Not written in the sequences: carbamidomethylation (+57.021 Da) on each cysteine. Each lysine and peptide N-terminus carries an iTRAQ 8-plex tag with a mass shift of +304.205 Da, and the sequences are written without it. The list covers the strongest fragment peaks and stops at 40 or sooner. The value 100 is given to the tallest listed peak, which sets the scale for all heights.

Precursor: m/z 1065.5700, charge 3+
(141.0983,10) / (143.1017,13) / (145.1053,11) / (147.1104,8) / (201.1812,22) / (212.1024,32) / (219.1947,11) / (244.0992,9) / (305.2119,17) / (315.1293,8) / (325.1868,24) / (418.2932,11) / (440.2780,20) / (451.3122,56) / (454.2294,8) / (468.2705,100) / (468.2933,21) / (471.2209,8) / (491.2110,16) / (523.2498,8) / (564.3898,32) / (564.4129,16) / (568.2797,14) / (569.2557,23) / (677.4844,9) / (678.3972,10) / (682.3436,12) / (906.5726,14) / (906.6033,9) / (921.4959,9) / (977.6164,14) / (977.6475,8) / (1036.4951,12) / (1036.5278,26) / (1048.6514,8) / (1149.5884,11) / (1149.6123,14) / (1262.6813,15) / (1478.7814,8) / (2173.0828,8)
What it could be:
1. YPLNEDLLTDTPNINEAATQLIK - 0.99
Formula: C128[13C]14H232N34[15N]2O46; Bonds covered: 12 of 22; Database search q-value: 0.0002; Protein: Sulfite reductase [ferredoxin], chloroplastic (Ahy_B03g067018, A0A445A5G2); Residues: 84-106; Order not shown by the fragments: P2-E5, T9-D10, T11-E16, T19-Q20
What each peak is: [(468.27, "b1"), (451.31, "y1"), (212.10, "int PN"), (1036.53, "b6"), (325.19, "int PLN"), (569.26, "int PLNED"), (440.28, "a1"), (305.21, "cleaved tag"), (564.41, "y2"), (1262.68, "b8"), (1149.61, "b7"), (977.62, "y6"), (682.34, "int PLNEDL"), (906.60, "y5"), (677.48, "y3"), (921.50, "b5"), (454.23, "int PLNE"), (1048.65, "y7"), (471.22, "int NINE"), (315.13, "int NEA"), (1478.78, "b10")]

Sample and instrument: The sample is from Arachis hypogaea. Conditions of this sample: run type: fraction series; material: shell; extract: high-pH reversed-phase peptide fraction; itraq channels: mixed treatment conditions. Peptides were generated by digestion with trypsin. MS/MS acquired on TripleTOF 5600.